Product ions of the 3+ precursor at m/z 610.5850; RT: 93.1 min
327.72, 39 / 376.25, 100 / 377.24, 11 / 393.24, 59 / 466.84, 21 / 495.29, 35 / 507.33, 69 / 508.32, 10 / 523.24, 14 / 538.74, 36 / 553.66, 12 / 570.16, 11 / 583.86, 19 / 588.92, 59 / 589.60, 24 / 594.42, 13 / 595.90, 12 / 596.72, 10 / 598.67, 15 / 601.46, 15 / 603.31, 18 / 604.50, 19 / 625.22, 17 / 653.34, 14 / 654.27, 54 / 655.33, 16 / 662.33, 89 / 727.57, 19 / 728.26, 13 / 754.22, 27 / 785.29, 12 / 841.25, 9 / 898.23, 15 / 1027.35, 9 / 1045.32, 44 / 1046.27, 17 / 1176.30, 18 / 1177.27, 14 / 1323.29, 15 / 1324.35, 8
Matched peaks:
- 376.25: y_1
- 507.33: y_2
- 654.27: y_3
- 327.72: y_3^2
- 785.29: y_4
- 393.24: y_4^2
- 466.84: y_5^2
- 495.29: y_6^2
- 538.74: y_7^2
- 603.31: y_8^2
- 625.22: b_5
- 754.22: b_6
- 841.25: b_7
- 898.23: b_8
- 1045.32: b_9
- 523.24: b_9^2
- 1176.30: b_10
- 588.92: b_10^2
- 1323.29: b_11
- 662.33: b_11^2
- 727.57: b_12^2
- 594.42: y_8-H2O^2
- 1027.35: b_9-H2O
- 653.34: b_11-H2O^2
- 604.50: parent-H2O^3
- 377.24: y_1+i
- 508.32: y_2+i
- 655.33: y_3+i
- 1046.27: b_9+i
- 1177.27: b_10+i
- 1324.35: b_11+i
Potential peptides:
* C(cam)DEGYESGFMM(ox)MK(tmt) [98%]
Mods: carbamidomethylation on C1, oxidation on M11 and a TMT 6/10/11-plex tag on K13
Formula: C73[13C]4H117N16[15N]O26S4
Share of listed intensity explained: 87%
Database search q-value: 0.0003
Protein: Fibrillin-1 (FBN1, P35555)
Protein positions: 1097-1109
Residues whose order the peaks leave open: C1-Y5

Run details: organism=Homo sapiens. The digesting enzyme was trypsin. Fragmentation by CID; spectra measured on Orbitrap Fusion. Fragments were measured at unit resolution, so match them within 0.5 m/z.